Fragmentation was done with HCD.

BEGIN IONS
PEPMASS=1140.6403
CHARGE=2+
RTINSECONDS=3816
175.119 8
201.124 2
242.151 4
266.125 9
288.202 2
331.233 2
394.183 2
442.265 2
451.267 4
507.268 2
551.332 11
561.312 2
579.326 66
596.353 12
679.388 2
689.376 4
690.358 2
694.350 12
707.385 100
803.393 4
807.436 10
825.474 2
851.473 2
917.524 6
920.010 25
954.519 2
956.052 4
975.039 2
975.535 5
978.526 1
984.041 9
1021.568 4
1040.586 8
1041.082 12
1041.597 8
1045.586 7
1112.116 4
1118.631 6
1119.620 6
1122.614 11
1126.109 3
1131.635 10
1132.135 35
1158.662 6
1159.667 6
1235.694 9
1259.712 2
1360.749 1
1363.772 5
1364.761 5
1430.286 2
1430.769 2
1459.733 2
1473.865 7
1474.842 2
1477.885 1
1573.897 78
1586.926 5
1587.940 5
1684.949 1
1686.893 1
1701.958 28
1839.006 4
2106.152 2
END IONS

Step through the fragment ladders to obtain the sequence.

Precursor m/z 1140.6403 at 2+ works out to 2279.266 Da neutral mass.

y ions read from the C-terminal end; the starting point is water plus a proton (19.018):
y1 175.119: +156.101 = R
y2 288.202: +113.083 = L/I
y3 451.267: +163.065 = Y
y5 694.350: +243.083 = a gap that may be D + Q, or E + N, or G + W (this step gives no order)
y6 807.436: +113.086 = L/I
y8 1021.568: +214.132 = a gap that may be L/I + T (this step gives no order)
y9 1122.614: +101.046 = T
y10 1235.694: +113.080 = L/I
y11 1363.772: +128.078 = Q
y13 1573.897: +210.125 = a gap that may be L/I + P (this step gives no order)
y15 1839.006: +265.109 = a gap that may be H + Q (this step gives no order)
From the last y ion to the intact peptide (MH+): 441.27 = residues not identified by this step

b series read N-terminus first; origin at a proton (1.007):
b2 201.124: +200.117 = a gap that may be L/I + S, or T + V (this step gives no order)
b4 442.265: +241.141 = a gap that may be L/I + Q (this step gives no order)
b5 579.326: +137.061 = H
b6 707.385: +128.059 = Q
b8 917.524: +210.139 = a gap that may be L/I + P (this step gives no order)
b9 1045.586: +128.062 = Q
b10 1158.662: +113.076 = L/I
b11 1259.712: +101.050 = T
b12 1360.749: +101.037 = T
b14 1586.926: +226.177 = tentatively L/I + L/I
b15 1701.958: +115.032 = D
b(n) 2106.152: +404.194 = residues not identified by this step
From the final b ion to the whole peptide (MH+ minus water): 156.11 = R

From b 1360.749, y 807.436 and the neutral mass: 113.10 = L/I
From b 1701.958, y 451.267 and the neutral mass: 128.06 = Q

Together the steps give (200.117 Da)(241.141 Da)HQ(210.139 Da)QLTTLLDQYLR, with each open stretch written as its mass. Each L may be isoleucine.

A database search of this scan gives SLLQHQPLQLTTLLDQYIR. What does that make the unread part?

SL weighs 200.116, for the gap of 200.117.
LQ weighs 241.143, for the gap of 241.141.
PL weighs 210.137, for the gap of 210.139.
The peptide's calculated mass is 2279.264 Da.

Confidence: secure
Peak identities: y1 (175.119) | b2 (201.124) | internal-LQ (242.151) | internal-QH (266.125) | y2 (288.202) | internal-QHQ (394.183) | b4 (442.265) | y3 (451.267) | internal-LQHQ (507.268) | a5 (551.332) | b5-H2O (561.312) | b5 (579.326) | a6 (679.388) | b6-H2O (689.376) | b6-NH3 (690.358) | y5 (694.350) | b6 (707.385) | y6 (807.436) | b15++ (851.473) | b8 (917.524) | y15++ (920.010) | y16-H2O++ (975.039) | y16-NH3++ (975.535) | y16++ (984.041) | y8 (1021.568) | y17++ (1040.586) | y17++ isotope (1041.082) | b9 (1045.586) | y9 (1122.614) | precursor-H2O++ (1131.635) | precursor-NH3++ (1132.135) | b10 (1158.662) | b10 isotope (1159.667) | y10 (1235.694) | b11 (1259.712) | b12 (1360.749) | y11 (1363.772) | y13 (1573.897) | b14 (1586.926) | b14 isotope (1587.940) | b15-NH3 (1684.949) | b15 (1701.958) | y15 (1839.006) | b18 (2106.152)